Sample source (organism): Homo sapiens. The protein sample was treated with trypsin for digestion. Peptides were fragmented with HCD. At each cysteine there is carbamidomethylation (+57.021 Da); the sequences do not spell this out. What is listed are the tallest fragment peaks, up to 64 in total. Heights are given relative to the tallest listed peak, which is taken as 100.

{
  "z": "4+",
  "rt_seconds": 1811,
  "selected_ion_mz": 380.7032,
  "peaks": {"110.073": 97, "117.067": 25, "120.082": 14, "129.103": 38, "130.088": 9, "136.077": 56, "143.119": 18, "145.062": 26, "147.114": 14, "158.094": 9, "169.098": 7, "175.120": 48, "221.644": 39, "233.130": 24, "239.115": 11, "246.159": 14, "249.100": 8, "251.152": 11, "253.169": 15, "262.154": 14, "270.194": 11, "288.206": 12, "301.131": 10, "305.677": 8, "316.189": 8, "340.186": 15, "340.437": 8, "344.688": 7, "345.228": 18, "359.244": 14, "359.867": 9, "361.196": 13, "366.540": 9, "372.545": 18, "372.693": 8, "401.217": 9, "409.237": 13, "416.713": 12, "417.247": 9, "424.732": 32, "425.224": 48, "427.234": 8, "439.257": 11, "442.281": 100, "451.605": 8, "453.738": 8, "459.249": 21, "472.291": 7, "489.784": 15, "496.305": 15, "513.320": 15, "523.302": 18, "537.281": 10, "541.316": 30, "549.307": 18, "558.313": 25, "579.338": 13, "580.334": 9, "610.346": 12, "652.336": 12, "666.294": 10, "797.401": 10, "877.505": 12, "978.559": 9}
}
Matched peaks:
y1+	175.120
y3+	345.228
y4+	442.281
y4++	221.644
y5+	579.338
y8+	877.505
y8++	439.257
y9+	978.559
y9++	489.784
y10++	558.313
y10+++	372.545
y12+++	459.249
y12++++	344.688
b2+	145.062
y1-NH3+	158.094
y10-H2O++	549.307
a2+	117.067
int PA	169.098
int HT	239.115
int LH	251.152
int YH	301.131
immonium H	110.073
immonium Y	136.077
Best hit: GSPYHTGQLHPAVR, very strong, 99%
Calculated monoisotopic mass: 1518.7692 Da
Explained intensity: 51%
Cleavages seen: 8 of 13
Protein: Receptor-type tyrosine-protein phosphatase U (PTPRU, Q92729)
Precursor neutral mass: 1518.784 Da